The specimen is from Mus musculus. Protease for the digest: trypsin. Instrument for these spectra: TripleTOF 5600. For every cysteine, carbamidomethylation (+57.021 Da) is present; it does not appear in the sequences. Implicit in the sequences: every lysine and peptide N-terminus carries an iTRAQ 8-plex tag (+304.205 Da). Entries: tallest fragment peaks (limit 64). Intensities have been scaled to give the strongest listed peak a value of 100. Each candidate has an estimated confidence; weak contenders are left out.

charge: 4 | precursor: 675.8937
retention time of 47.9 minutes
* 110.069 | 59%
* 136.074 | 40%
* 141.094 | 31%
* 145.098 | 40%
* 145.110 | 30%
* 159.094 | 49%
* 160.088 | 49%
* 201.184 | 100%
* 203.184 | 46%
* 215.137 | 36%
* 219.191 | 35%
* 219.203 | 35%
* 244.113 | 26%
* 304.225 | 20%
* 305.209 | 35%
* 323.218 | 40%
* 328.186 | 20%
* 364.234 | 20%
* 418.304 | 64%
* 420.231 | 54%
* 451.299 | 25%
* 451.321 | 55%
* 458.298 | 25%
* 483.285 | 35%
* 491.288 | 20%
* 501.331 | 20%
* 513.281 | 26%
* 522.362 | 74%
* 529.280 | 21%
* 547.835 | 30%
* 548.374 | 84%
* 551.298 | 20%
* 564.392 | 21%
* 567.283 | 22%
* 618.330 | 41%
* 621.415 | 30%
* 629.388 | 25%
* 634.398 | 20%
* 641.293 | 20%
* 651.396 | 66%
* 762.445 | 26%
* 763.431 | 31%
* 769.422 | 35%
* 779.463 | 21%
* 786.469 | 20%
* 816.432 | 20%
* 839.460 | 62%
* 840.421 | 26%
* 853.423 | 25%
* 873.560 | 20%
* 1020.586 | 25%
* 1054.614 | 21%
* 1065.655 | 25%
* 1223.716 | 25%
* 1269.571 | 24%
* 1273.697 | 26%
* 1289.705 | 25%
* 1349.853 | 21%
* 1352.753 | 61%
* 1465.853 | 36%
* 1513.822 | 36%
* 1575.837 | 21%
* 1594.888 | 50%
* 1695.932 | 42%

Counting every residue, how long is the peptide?
It contains 15 residues.

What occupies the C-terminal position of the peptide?
It is lysine (K).

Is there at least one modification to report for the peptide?
No modification to report.

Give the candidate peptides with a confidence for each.
DEKIEELETLLQEAK - 99%

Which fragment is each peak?
420.231: b1, 451.321: y1, 491.288: b3^2, 522.362: y2, 547.835: b4^2, 651.396: y3, 762.445: y4-17, 779.463: y4, 839.460: b9-18^2, 1223.716: b5, 1352.753: b6, 1465.853: b7, 1594.888: b8, 1695.932: b9

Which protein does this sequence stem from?
Kinesin-like protein KIF20A (Kif20a, P97329), residues 644 to 658.

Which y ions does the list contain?
y1, y2, y3 and y4.

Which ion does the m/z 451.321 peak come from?
Identity of m/z 451.321: y1 - the last residue (K), charge 1+.